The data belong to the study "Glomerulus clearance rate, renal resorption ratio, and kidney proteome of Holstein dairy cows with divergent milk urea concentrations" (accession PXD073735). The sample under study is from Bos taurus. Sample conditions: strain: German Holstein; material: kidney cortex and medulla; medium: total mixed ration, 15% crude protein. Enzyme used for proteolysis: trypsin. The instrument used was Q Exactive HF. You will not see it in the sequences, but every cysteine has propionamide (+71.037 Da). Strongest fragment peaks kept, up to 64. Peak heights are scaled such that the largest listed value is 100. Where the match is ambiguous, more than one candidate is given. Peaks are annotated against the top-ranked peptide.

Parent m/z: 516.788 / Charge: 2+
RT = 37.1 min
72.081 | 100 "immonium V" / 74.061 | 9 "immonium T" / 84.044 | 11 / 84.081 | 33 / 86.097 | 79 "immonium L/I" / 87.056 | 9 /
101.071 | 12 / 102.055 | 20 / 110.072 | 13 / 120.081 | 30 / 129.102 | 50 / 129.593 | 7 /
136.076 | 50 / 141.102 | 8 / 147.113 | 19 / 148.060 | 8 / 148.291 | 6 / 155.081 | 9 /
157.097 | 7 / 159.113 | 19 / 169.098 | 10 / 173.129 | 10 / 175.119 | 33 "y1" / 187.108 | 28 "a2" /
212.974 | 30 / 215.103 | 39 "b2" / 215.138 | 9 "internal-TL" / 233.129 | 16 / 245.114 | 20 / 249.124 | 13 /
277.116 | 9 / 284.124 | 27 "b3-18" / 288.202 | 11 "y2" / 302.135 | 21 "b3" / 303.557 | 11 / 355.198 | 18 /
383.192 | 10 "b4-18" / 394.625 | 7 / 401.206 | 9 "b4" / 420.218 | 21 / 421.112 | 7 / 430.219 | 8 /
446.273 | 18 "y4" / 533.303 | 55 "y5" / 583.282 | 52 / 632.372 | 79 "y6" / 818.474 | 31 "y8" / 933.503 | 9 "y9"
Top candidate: VDSVVSGTLR
Posterior probability: 0.99
Other possibilities: -
Elemental formula: C43H77N13O16
Theoretical neutral mass: 1031.5611 Da
Share of listed intensity explained: 51%
Bond coverage: 8 of 9
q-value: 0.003
Neutral mass: 1031.561 Da
Peptide ends: one end was not made by the enzyme
Stretches of unproven order: G7-T8